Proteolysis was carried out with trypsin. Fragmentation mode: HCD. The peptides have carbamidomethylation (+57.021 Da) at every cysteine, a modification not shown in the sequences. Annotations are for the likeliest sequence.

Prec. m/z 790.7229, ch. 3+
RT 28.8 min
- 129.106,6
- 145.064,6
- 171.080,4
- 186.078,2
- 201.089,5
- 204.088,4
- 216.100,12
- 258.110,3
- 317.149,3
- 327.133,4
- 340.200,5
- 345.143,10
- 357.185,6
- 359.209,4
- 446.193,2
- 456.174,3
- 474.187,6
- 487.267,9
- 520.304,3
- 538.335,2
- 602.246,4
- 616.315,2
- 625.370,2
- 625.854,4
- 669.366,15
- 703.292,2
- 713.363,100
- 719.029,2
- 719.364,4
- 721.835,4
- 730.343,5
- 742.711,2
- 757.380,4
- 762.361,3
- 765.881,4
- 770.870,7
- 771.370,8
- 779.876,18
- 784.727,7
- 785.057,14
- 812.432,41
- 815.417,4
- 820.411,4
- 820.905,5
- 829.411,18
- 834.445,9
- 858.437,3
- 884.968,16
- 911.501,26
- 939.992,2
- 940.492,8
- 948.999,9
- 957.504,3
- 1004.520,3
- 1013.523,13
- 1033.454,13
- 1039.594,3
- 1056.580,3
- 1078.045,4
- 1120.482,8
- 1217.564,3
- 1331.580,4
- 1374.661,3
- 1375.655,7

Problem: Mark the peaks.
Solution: 359.209: y3 +PSR | 487.267: y4 +Q | 616.315: y5 +E | 713.363: y6 +P | 357.185: y6(2+) | 812.432: y7 +V | 911.501: y8 +V | 1039.594: y9 +K | 520.304: y9(2+) | 625.854: y11(2+) +PN | 669.366: y12(2+) +S | 834.445: y15(2+) +SKD | 884.968: y16(2+) +T | 948.999: y17(2+) +Q | 1013.523: y18(2+) +E | 1078.045: y19(2+) +E | 719.029: y19(3+) | 742.711: y20(3+) +A | 145.064: b2 +SG | 216.100: b3 +A | 345.143: b4 +E | 474.187: b5 +E | 602.246: b6 +Q | 703.292: b7 +T | 1033.454: b10 +SKD | 1120.482: b11 +S | 1331.580: b13 +PN | 730.343: b14(2+) +K | 779.876: b15(2+) +V | 829.411: b16(2+) +V | 939.992: y17-H2O(2+) | 940.492: y17-NH3(2+) | 1004.520: y18-H2O(2+) | 327.133: b4-H2O | 456.174: b5-H2O | 721.835: b14-NH3(2+) | 770.870: b15-H2O(2+) | 771.370: b15-NH3(2+) | 820.411: b16-H2O(2+) | 820.905: b16-NH3(2+) | 317.149: a4 | 446.193: a5 | 784.727: precursor-H2O(3+) | 785.057: precursor-NH3(3+) | 201.089: internal AE | 258.110: internal EQ | 340.200: internal PNK | 538.335: internal PNKVV | 719.364: y19(3+) M+1

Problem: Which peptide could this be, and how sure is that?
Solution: SGAEEQTSKDSPNKVVPEQPSR (0.99)